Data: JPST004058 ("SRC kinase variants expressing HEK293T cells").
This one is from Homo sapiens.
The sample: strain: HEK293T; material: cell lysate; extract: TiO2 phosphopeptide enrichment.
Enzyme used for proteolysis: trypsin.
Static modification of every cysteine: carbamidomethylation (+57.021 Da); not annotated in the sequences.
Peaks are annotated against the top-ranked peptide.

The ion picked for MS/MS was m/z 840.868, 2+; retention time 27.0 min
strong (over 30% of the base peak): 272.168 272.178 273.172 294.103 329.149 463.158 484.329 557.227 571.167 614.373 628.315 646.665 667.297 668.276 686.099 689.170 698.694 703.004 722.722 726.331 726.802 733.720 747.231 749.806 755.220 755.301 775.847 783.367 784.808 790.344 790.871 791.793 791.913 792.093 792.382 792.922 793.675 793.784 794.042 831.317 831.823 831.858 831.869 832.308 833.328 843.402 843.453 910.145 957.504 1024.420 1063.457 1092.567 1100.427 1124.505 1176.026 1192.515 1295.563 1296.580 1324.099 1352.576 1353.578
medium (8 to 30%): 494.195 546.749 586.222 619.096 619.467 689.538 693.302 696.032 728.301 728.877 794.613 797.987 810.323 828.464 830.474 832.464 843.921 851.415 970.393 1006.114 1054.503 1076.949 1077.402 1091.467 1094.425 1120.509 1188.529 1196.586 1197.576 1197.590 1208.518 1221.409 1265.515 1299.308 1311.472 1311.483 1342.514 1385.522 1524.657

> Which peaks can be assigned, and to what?
272.168 y2, 329.149 b3, 484.329 y4, 557.227 b7, 668.276 y13-NH3^2, 726.331 y14^2, 755.301 b9-H3PO4, 828.464 y7, 831.858 parent-H2O^2, 957.504 y8, 970.393 b11-H3PO4, 1124.505 y9, 1197.590 y12-H3PO4, 1295.563 y12, 1352.576 y13, 1353.578 y13+i

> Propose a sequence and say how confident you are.
NDVGGGGS(ph)ESQELVPR (secure)

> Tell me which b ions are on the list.
b3 and b7.